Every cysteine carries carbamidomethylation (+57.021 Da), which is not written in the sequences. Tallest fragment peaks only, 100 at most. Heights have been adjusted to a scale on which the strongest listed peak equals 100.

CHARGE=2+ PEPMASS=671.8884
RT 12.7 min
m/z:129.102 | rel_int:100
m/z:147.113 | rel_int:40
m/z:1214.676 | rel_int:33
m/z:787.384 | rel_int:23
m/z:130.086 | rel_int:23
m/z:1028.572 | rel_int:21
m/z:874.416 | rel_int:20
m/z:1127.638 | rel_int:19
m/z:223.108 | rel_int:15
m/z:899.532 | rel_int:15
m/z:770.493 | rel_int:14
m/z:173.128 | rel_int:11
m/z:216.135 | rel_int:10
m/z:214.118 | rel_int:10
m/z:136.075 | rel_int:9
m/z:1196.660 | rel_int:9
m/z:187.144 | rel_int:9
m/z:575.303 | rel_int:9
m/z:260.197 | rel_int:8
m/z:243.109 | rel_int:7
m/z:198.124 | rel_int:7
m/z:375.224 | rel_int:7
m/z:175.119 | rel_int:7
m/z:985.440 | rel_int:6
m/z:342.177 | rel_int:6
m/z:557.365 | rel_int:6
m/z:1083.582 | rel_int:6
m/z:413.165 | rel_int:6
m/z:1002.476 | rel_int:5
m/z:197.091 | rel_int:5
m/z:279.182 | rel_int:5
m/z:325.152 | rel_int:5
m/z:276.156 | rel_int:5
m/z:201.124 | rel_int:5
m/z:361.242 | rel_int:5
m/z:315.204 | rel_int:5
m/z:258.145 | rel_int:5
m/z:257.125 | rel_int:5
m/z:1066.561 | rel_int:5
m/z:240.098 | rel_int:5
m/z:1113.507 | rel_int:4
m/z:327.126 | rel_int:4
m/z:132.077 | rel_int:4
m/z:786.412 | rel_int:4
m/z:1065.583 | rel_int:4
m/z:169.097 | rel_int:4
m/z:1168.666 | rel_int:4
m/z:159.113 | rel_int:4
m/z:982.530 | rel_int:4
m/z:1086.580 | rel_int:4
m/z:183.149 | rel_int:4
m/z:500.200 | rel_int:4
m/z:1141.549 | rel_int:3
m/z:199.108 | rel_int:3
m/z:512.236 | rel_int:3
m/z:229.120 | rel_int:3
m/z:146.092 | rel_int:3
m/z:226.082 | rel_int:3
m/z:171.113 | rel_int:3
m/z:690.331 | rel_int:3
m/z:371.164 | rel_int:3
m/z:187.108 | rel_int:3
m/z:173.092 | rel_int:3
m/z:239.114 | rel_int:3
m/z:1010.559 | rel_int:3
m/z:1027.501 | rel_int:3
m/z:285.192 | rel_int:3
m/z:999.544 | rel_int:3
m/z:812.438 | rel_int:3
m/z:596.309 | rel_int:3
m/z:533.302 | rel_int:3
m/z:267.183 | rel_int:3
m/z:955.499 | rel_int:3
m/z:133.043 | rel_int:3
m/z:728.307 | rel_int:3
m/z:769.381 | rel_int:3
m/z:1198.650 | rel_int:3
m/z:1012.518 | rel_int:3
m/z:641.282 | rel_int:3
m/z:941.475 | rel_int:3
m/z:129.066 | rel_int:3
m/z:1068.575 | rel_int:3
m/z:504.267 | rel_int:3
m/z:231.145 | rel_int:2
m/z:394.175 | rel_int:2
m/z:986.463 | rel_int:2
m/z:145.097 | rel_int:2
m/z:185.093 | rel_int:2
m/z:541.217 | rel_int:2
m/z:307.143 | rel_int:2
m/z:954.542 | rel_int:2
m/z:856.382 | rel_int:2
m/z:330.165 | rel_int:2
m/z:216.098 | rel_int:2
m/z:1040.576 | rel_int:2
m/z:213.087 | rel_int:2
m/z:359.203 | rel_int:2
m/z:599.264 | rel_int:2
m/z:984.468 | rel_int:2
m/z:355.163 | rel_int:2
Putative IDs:
1. KSVEEGRPVTIK, probability 99%
Monoisotopic mass: 1341.7616 Da; Precursor mass error: +0.5 ppm; Observed mass: 1341.762 Da; Stretches of unproven order: G6-R7, P8-V9
Annotated peaks:
129.102 → y1-H2O
130.086 → y1-NH3
147.113 → y1
198.124 → b2-H2O
199.108 → b2-NH3
216.135 → b2
260.197 → y2
307.143 → b6-NH3^2+
315.204 → b3
361.242 → y3
557.365 → y5
769.381 → b7-NH3
770.493 → y7
786.412 → b7
899.532 → y8
954.542 → a9
982.530 → b9
1010.559 → y9-H2O
1028.572 → y9
1065.583 → b10-H2O
1066.561 → b10-NH3
1083.582 → b10
1127.638 → y10
1168.666 → a11
1196.660 → b11
1214.676 → y11

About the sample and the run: Proteins were digested with trypsin. Instrument and fragmentation method: Q Exactive HF, HCD.